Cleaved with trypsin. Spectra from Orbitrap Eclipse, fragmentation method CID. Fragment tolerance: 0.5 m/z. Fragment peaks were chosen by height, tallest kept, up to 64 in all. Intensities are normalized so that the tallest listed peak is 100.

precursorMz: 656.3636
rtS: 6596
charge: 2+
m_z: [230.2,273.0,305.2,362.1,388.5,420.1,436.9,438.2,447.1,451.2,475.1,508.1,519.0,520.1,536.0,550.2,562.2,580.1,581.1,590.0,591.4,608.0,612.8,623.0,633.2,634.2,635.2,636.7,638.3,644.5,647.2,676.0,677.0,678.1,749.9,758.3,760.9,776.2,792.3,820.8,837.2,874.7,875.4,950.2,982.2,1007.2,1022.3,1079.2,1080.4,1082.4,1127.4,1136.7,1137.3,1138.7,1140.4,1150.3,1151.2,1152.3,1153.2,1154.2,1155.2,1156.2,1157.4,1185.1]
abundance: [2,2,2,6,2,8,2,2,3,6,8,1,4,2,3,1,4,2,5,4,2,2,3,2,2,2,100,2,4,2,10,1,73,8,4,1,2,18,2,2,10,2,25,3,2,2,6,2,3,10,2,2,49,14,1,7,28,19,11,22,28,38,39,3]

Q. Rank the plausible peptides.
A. [+304.2071]-GISDVVFDR (high, 99%)

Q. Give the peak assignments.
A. b1 (362.1) | y3-NH3 (420.1) | y3 (436.9) | a2 (447.1) | b2 (475.1) | y4-NH3 (519.0) | y4-NH3 isotope (520.1) | y4 (536.0) | b3 (562.2) | y5 (635.2) | precursor-H2O++ (647.2) | b4 (677.0) | b4 isotope (678.1) | b5 (776.2) | y7 (837.2) | b6 (875.4) | y8 (950.2) | b7 (1022.3) | b8 (1137.3)

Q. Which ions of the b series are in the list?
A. b1, b2, b3, b4, b5, b6, b7 and b8.

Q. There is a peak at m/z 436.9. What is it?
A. m/z 436.9 is assigned as y3, that is, the last 3 residues (FDR), charge 1+.

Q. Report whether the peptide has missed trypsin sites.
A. No, none.

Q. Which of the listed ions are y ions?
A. y3, y4, y5, y7 and y8.